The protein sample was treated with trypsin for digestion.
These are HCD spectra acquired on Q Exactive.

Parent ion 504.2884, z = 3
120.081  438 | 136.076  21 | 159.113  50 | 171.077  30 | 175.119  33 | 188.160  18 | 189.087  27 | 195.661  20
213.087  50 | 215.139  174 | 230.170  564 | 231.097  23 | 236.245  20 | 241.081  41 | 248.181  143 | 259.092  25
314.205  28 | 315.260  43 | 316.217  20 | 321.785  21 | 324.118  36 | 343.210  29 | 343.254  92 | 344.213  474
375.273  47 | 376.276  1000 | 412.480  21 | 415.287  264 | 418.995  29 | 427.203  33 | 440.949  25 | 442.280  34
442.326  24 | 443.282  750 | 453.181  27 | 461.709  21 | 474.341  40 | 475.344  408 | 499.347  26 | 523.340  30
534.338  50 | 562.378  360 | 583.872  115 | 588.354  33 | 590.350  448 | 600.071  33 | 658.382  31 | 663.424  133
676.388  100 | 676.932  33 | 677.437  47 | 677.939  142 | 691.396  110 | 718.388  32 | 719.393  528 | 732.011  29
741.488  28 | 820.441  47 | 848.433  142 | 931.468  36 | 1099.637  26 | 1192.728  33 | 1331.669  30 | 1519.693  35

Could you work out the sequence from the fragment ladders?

Precursor: m/z 504.2884; charge: 3+; neutral mass: 1509.843 Da.

y series, reading in from the C-terminus, initial value water plus a proton (19.018):
y1 376.276: +357.258 = K(+229.16)
y2 475.344: +99.068 = V
y3 562.378: +87.034 = S
y4 663.424: +101.046 = T
Final y -> MH+: 847.43 = a gap (residues unknown)

b ions in order from the N-terminus, measured from a proton (1.007):
b1 344.213: +343.206 = N with the terminal +229.16
b2 443.282: +99.069 = V
b3 590.350: +147.068 = F
b4 719.393: +129.043 = E
b5 848.433: +129.040 = E

The spectrum matches [+229.1629]-NVFEETSVK[+229.1629], whose calculated mass is 1509.844 Da.

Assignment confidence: high, 99%
Peak labels:
- 376.276: y(1)
- 475.344: y(2)
- 562.378: y(3)
- 663.424: y(4)
- 344.213: b(1)
- 443.282: b(2)
- 590.350: b(3)
- 719.393: b(4)
- 848.433: b(5)
- 931.468: b(6)-H2O
- 316.217: a(1)
- 415.287: a(2)
- 691.396: a(4)
- 820.441: a(5)
- 171.077: int TS-H2O
- 189.087: int TS
- 213.087: int ET-H2O
- 231.097: int ET
- 241.081: int EE-H2O
- 259.092: int EE
- 120.081: imm(F)
- 230.170: tag ion